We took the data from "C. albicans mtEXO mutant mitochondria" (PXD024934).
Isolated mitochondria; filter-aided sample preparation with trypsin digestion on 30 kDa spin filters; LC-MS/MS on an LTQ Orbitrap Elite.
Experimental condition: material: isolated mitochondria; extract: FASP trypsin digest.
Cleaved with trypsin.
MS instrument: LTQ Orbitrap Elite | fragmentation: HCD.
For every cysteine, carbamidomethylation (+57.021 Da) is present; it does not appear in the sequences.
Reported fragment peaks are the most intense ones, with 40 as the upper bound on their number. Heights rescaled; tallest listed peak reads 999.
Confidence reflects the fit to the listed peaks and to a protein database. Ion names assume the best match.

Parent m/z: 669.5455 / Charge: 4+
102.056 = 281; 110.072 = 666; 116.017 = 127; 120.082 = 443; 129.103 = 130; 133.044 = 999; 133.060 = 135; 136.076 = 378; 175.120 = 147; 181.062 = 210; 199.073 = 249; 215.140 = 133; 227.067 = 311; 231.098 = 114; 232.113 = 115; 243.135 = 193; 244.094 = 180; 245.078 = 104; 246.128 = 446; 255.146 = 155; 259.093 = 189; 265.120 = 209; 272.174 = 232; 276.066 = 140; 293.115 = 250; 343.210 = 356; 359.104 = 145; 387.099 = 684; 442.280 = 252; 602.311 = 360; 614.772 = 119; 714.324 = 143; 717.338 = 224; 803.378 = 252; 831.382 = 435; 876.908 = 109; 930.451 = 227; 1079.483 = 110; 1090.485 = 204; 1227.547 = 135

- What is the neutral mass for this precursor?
  Mass (neutral) 2674.153 Da, computed as (m/z − 1.00728) × 4.

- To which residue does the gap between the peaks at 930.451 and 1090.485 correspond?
  Gap: 160.034 | Match: cysteine (C) with carbamidomethylation | Residue mass: 160.031

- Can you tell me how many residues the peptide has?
  Residue count: 21.

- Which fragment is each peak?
  133.04 Imm-C(cam) | 387.10 b3-18 | 110.07 Imm-H | 120.08 Imm-F | 831.38 y7 | 602.31 y5 | 343.21 y3 | 227.07 b2-18 | 102.06 a1 | 442.28 y4 | 803.38 y13^2 | 272.17 y2 | 930.45 y8 | 717.34 y6 | 1090.49 y9 | 243.14 internal IE | 259.09 internal EE | 255.15 y2-17 | 175.12 y1 | 276.07 internal DC | 1227.55 y10 | 215.14 internal IE-28 | 231.10 internal EE-28 | 1079.48 y17^2 | 876.91 y14^2 | 245.08 b2

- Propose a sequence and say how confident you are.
    EDCIEEFFHLQHCVNDCVAPR (0.99)